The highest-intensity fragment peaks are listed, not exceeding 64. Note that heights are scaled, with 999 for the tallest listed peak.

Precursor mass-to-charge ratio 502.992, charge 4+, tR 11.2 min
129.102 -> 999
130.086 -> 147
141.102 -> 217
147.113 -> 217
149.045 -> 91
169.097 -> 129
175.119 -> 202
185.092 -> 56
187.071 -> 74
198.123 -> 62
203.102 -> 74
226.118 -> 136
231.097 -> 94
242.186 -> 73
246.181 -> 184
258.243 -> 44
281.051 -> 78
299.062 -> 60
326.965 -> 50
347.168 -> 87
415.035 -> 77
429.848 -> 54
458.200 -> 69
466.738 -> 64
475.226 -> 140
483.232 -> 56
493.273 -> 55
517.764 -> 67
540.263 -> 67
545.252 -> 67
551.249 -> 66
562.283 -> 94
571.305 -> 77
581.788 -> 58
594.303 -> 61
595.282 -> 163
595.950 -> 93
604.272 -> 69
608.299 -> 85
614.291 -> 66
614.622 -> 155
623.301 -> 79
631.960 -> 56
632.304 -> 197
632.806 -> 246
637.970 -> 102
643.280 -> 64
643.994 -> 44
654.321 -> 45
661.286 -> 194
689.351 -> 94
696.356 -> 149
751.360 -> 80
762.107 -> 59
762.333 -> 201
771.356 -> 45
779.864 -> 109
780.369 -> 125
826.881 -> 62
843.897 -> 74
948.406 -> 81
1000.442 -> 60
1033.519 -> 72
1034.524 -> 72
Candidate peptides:
1. PAGPQGPRGDKGETGEQGDR (99%)
Modifications: none
Molecular formula: C80H129N29O32
Calculated monoisotopic mass: 2007.9358 Da
Explained intensity: 34%
Source protein: Collagen alpha-1(I) chain (COL1A1, P02452)
Protein positions: 1086-1105
Residues whose order the peaks leave open: P7-K11, G12-E13, G18-D19
Marked peaks: a_2 at 141.102 | b_2 at 169.097 | y_1 at 175.119 | a_3 at 198.123 | b_3 at 226.118 | y_3 at 347.168 | y_4-NH3 at 458.200 | y_4 at 475.226 | y_17+++ at 595.282 | y_5 at 604.272 | y_18+++ at 614.291 | y_19+++ at 637.970 | y_6-H2O at 643.280 | y_6 at 661.286 | y_14++ at 751.360 | y_7 at 762.333 | y_15-NH3++ at 771.356 | y_15++ at 779.864 | y_15++ 13C at 780.369 | y_16++ at 843.897 | y_9 at 948.406

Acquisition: The sample is from Homo sapiens. Fragmentation technique: HCD.